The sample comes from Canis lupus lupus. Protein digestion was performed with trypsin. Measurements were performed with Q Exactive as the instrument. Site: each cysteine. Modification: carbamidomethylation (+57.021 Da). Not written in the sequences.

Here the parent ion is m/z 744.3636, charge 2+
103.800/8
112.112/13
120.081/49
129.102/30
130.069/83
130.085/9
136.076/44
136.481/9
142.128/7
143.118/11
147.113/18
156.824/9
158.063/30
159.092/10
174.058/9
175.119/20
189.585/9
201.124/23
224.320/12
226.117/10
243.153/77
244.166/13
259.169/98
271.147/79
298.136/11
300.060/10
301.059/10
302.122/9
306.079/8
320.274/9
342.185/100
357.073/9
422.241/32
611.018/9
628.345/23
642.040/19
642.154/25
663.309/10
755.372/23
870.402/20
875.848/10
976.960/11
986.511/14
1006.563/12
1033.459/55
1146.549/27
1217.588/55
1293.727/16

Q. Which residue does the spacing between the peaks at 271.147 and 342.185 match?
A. The interval measures 71.038 and matches alanine (A), residue mass 71.037.

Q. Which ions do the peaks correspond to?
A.
- y1, 147.113
- y4, 422.241
- y7, 755.372
- y8, 870.402
- y9, 1033.459
- y10, 1146.549
- y11, 1217.588
- b1, 158.063
- b2, 271.147
- b3, 342.185
- y1-H2O, 129.102
- y1-NH3, 130.085
- y2-NH3, 201.124
- a1, 130.069
- a2, 243.153
- immonium F, 120.081
- immonium Y, 136.076

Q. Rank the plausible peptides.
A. {"(+26.02)-MLAIYDGFEGFAK": "85%"}

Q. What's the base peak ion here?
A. The m/z 342.185 peak is b3, meaning the first 3 residues (MLA), charge 1+.

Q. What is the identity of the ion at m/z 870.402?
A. m/z 870.402 corresponds to y8, i.e. the last 8 residues (DGFEGFAK), charge 1+.

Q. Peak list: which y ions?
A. y1, y4, y7, y8, y9, y10 and y11.